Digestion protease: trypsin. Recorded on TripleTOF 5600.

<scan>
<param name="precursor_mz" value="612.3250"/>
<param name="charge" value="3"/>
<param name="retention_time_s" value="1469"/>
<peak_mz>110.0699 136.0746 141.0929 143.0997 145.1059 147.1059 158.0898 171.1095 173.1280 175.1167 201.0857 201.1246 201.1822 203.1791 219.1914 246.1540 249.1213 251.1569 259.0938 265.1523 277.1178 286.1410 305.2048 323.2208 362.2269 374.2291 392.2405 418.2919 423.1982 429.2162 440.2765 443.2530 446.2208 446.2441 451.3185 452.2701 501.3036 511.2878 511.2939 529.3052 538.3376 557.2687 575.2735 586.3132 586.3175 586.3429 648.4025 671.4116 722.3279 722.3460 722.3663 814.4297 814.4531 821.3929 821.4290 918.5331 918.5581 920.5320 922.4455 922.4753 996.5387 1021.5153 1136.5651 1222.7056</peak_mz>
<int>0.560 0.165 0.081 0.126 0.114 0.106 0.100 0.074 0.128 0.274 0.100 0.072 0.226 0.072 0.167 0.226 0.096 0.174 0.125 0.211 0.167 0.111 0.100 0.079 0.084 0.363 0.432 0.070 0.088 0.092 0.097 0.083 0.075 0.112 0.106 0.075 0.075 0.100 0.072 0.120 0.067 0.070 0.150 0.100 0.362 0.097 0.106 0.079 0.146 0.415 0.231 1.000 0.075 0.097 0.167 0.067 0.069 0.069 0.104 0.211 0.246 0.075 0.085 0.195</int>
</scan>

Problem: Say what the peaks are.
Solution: 175.1167 y1 +R, 246.1540 y2 +A, 446.2441 y4 +AE, 575.2735 y5 +E, 722.3460 y6 +F, 821.4290 y7 +V, 922.4753 y8 +T, 1021.5153 y9 +V, 1136.5651 y10 +D, 722.3663 y13++ +HGL, 392.2405 b1 +(+304.21)-S, 529.3052 b2 +H, 265.1523 b2++, 586.3175 b3 +G, 814.4297 b5 +LD, 158.0898 y1-NH3, 429.2162 y4-NH3, 557.2687 y5-H2O, 511.2939 b2-H2O, 996.5387 b7-H2O, 501.3036 a2, 171.1095 int. GL, 201.0857 int. EA, 249.1213 int. FE-CO, 277.1178 int. FE, 423.1982 int. HGLD, 110.0699 imm H

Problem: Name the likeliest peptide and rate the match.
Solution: (+304.21)-SHGLDVTVFEAEAR
How sure: 0.99

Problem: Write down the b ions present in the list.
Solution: b1, b2, b3 and b5.